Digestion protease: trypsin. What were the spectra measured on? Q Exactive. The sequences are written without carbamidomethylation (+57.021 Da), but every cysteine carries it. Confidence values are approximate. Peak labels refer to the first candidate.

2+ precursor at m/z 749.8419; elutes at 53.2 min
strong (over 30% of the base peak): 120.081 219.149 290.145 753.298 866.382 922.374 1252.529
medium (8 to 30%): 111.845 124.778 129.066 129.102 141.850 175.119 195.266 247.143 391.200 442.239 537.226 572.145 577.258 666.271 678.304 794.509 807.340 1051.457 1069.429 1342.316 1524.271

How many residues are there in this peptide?
A total of 14 residues.

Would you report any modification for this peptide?
No.

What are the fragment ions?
[(175.119, "y1"), (537.226, "y4"), (666.271, "y5"), (753.298, "y6"), (866.382, "y7"), (1051.457, "y9"), (1252.529, "y12"), (247.143, "b2"), (219.149, "a2"), (120.081, "immonium F")]

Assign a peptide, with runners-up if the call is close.
FVGGSGQISECMAR, very high
Likely interfering peptide: LGEEFDETTADDR (2+), giving y2 290.145, y5 577.258, y6 678.304, y7 807.340, y8 922.374